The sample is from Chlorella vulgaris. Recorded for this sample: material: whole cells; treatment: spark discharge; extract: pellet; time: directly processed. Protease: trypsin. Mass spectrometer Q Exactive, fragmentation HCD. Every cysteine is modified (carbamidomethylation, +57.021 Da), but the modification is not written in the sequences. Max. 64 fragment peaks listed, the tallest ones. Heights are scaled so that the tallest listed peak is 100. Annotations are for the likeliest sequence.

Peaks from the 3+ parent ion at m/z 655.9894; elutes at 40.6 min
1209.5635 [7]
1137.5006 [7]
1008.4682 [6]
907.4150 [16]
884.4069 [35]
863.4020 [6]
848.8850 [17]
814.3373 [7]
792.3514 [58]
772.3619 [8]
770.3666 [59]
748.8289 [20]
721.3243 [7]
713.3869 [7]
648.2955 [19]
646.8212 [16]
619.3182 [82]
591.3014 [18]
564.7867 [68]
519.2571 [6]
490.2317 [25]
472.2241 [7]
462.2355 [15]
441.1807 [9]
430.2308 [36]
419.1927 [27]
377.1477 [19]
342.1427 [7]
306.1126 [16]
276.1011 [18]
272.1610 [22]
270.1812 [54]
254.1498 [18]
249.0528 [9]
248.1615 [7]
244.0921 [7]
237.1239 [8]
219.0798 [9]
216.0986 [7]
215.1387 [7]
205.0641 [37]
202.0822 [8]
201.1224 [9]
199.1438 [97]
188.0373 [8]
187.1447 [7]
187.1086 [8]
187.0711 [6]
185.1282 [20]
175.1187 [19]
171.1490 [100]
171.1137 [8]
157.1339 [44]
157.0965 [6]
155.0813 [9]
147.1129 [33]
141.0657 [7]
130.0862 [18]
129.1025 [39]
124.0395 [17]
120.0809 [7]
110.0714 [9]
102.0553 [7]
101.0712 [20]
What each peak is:
147.1129  y1 +K
187.1086  y3++ +PE
430.2308  y4 +G
770.3666  y7 +PQD
907.4150  y8 +H
1008.4682  y9 +T
1137.5006  y10 +E
648.2955  y12++ +SA
748.8289  y14++ +SN
792.3514  y15++ +S
848.8850  y16++ +I
884.4069  y17++ +A
199.1438  b2 +VV
270.1812  b3 +A
129.1025  y1-H2O
130.0862  y1-NH3
171.1490  a2
155.0813  int. GP
157.1339  int. AI-CO
171.1137  int. VA
185.1282  int. AI
201.1224  int. IS
202.0822  int. SN
216.0986  int. QD-CO
244.0921  int. QD
254.1498  int. AIS-H2O
272.1610  int. AIS
101.0712  imm. Q
102.0553  imm. E
110.0714  imm. H
Hits:
1) VVAISSNSAETHPQDGPEK (99%)
Modified residues: none; Formula: C82H132N24O32; Theoretical neutral mass: 1964.9439 Da; Share of listed intensity explained: 60%; Backbone bonds with an ion: 12 of 18; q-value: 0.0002; Source protein: Thioredoxin domain-containing protein (D9Q98_008701, A0A9D4YTZ5); Residues: 133-151; Protein's organism: Chlorella vulgaris; Measured neutral mass: 1964.946 Da; Order not shown by the fragments: S6-N7, S8-A9, P13-D15, P17-E18